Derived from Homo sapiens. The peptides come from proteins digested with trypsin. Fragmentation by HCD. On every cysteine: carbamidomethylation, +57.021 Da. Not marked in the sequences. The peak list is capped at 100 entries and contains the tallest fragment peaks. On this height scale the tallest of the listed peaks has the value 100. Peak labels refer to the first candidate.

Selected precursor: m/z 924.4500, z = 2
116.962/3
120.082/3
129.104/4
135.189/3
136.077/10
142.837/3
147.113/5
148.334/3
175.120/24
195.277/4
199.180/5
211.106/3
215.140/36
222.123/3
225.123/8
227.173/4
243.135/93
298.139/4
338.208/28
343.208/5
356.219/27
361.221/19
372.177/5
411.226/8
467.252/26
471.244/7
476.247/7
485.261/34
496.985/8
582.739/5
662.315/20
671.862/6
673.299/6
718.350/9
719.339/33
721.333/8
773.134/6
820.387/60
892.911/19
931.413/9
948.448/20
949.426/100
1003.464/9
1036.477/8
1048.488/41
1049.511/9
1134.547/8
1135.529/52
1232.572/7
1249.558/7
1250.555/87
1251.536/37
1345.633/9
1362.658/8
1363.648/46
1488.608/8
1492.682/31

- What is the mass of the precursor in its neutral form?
  That works out to 1846.885 Da: (m/z − 1.00728) × 2.

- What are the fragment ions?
  175.120 [y1 +R], 361.221 [y3 +SV], 476.247 [y4 +D], 662.315 [y6 +GQ[Deamidated]], 719.339 [y7 +G], 820.387 [y8 +T], 949.426 [y9 +E], 1048.488 [y10 +V], 1135.529 [y11 +S], 1250.555 [y12 +D], 1363.648 [y13 +L], 1492.682 [y14 +E], 243.135 [b2 +EL], 356.219 [b3 +L], 485.261 [b4 +E], 343.208 [y3-H2O], 931.413 [y9-H2O], 1345.633 [y13-H2O], 225.123 [b2-H2O], 338.208 [b3-H2O], 467.252 [b4-H2O], 215.140 [a2], 471.244 [int. LELD]

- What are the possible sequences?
  1. ELLELDSVETGGQ[Deamidated]DSVR: 99%

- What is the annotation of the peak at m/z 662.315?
  m/z 662.315 is identified as y6, representing the last 6 residues (GQDSVR), charge 1+.

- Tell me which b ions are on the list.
  b2, b3 and b4.

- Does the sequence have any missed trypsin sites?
  None present.